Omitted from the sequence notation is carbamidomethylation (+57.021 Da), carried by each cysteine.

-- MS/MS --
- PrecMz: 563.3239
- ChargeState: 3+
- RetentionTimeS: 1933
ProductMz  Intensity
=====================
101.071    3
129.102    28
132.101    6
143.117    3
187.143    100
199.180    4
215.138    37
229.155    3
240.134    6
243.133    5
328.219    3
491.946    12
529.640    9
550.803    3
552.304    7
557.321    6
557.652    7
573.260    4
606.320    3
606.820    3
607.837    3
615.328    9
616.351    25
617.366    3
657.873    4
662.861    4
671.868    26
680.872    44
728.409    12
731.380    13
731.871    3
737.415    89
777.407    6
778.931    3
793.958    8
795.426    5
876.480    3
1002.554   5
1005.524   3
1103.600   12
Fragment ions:
132.101 → y1
187.143 → a2
215.138 → b2
229.155 → y4-NH3^2+
243.133 → int IE
328.219 → b3
491.946 → y12^3+
529.640 → y13^3+
552.304 → y9^2+
557.321 → precursor-H2O^3+
557.652 → precursor-NH3^3+
607.837 → y10-NH3^2+
616.351 → y10^2+
662.861 → b11-H2O^2+
671.868 → b11^2+
680.872 → y11^2+
728.409 → y12-H2O^2+
737.415 → y12^2+
778.931 → b13^2+
793.958 → y13^2+
1002.554 → y8
1103.600 → y9
Proposed sequence: TLIEKTNEERKTLL - 98%
Mods: none | Formula: C73H130N20O25 | Calculated mass: 1686.9516 Da | Share of listed intensity explained: 80% | Organism: Homo sapiens | Order taken from the database: N7-K11, T12-L13

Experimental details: In terms of species, the sample is from Homo sapiens. Precursor fragmentation: HCD.